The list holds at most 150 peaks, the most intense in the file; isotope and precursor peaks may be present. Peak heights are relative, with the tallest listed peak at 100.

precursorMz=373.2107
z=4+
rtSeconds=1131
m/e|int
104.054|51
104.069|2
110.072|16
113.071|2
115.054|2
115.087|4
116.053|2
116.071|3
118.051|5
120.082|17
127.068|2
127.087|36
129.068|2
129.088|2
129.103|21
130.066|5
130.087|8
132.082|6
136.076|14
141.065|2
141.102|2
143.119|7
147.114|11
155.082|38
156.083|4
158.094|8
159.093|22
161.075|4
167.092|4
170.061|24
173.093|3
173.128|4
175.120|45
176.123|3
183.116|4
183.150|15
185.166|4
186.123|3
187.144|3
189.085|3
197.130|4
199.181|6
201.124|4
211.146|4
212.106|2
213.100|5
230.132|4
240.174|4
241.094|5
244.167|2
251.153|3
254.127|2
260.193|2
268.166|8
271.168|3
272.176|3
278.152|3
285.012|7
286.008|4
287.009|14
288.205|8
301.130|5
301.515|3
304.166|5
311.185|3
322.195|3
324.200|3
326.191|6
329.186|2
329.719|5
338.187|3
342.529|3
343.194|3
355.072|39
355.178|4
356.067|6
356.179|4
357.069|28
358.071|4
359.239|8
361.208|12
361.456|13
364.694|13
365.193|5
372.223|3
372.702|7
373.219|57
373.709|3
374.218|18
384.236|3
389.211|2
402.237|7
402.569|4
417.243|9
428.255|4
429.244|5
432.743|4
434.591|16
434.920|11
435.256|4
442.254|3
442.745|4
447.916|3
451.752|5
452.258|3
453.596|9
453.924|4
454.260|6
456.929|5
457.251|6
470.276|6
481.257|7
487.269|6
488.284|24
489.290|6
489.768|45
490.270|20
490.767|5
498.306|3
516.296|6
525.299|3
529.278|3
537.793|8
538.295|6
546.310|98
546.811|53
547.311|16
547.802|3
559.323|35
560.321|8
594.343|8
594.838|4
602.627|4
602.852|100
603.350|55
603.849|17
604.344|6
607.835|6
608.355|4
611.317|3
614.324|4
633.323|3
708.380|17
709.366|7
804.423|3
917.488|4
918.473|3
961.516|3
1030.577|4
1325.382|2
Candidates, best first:
1. MGPLINRPH[Carbamidomethyl]LER: 75%
Observed mass: 1488.814 Da
Fragment annotation: 175.120 = y1 +R, 304.166 = y2 +E, 417.243 = y3 +L, 708.380 = y5 +PH[Carbamidomethyl], 432.743 = y6++ +R, 489.768 = y7++ +N, 546.310 = y8++ +I, 602.852 = y9++ +L, 402.237 = y9+++, 434.591 = y10+++ +P, 326.191 = y10++++, 453.596 = y11+++ +G, 158.094 = y1-NH3, 481.257 = y7-NH3++, 537.793 = y8-NH3++, 594.343 = y9-NH3++, 161.075 = a2, 127.087 = int(GP-CO), 155.082 = int(GP), 183.150 = int(PL-CO), 211.146 = int(PL), 268.166 = int(GPL), 384.236 = int(INR), 104.054 = imm(M), 110.072 = imm(H), 176.123 = y1 M+1, 402.569 = y9+++ M+1, 490.270 = y7++ M+1, 490.767 = y7++ M+2, 538.295 = y8-NH3++ M+1, 546.811 = y8++ M+1, 547.311 = y8++ M+2, 603.350 = y9++ M+1, 603.849 = y9++ M+2

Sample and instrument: The sample material stems from Homo sapiens. Experimental condition: material: kidney biopsy, formalin-fixed paraffin-embedded; clinical group: focal segmental glomerulosclerosis (children). The digest was prepared with trypsin. The measurements used Q Exactive HF as the mass spectrometer and HCD for fragmentation.